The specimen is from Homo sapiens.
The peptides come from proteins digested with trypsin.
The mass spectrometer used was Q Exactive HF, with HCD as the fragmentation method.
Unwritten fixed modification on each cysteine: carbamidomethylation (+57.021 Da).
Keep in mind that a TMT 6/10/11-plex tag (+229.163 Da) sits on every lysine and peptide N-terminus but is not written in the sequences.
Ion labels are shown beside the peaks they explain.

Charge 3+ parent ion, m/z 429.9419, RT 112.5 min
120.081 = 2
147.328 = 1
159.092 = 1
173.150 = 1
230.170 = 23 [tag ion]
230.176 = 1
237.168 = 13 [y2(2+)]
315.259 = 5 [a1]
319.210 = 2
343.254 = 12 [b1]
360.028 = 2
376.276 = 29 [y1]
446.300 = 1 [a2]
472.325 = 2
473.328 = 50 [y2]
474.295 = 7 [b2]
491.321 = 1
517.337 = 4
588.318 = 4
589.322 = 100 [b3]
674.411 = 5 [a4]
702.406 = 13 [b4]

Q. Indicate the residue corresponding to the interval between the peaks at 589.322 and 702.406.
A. Subtraction gives 113.084, which matches the residue mass of leucine or isoleucine (L/I) (113.084).

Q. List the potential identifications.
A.
1. LMDLLPK | 0.90
2. IMDLLPK | 0.05
Mass alone cannot separate the I and L versions.

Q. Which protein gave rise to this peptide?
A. Cleavage and polyadenylation specificity factor subunit 6 (CPSF6, Q16630), residues 140 to 146 (other genes whose proteins hold it: 1).

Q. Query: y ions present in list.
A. y1 and y2.

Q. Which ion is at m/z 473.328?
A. That's y2 at m/z 473.328, in other words the last 2 residues (PK), charge 1+.

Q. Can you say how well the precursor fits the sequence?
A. m/z (calc) = 429.9419; error = +0.1 ppm.